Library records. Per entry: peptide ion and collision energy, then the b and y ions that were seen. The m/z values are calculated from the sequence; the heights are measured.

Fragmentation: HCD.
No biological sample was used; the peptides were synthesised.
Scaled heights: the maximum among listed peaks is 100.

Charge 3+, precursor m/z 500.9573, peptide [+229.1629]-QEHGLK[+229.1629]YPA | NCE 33
187.108 100 y2
312.669 59 b3^2
341.180 93 b4^2
350.171 21 y3
358.229 7 b1
397.722 23 b5^2
487.271 36 b2
507.800 5 y7^2
576.351 100 b6^2
624.330 20 b3
657.882 82 b7^2
681.352 11 b4
707.429 29 y4
794.436 4 b5
820.513 9 y5
877.534 16 y6

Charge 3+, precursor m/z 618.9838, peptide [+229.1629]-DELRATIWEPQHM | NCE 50
150.058 8 y1
287.117 87 y2
345.197 86 b1
372.216 43 b4^2
407.735 8 b5^2
458.258 58 b6^2
474.240 100 b2
512.229 3 y4
514.801 36 b7^2
587.324 38 b3
607.840 23 b8^2
672.361 11 b9^2
720.888 6 b10^2
743.425 5 b4
814.462 2 b5
853.447 2 b12^2
915.510 9 b6
1028.594 8 b7
1214.673 2 b8

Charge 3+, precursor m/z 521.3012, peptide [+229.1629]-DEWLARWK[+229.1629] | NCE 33
281.681 5 y2^2
345.197 40 b1
359.732 5 y3^2
376.276 65 y1
395.250 10 y4^2
451.792 10 y5^2
474.240 55 b2
500.774 80 b6^2
544.832 95 y6^2
562.355 100 y2
593.814 5 b7^2
609.353 90 y7^2
660.319 70 b3
773.403 35 b4
844.440 15 b5

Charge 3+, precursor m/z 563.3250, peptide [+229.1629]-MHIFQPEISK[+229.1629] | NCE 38
249.638 13 b2^2
306.180 24 b3^2
361.211 17 b1
376.276 18 y1
379.715 12 b4^2
401.747 9 y5^2
443.744 17 b5^2
463.308 59 y2
498.270 100 b2
576.392 38 y3
611.354 38 b3
705.434 14 y4
758.422 19 b4
802.487 40 y5
886.481 8 b5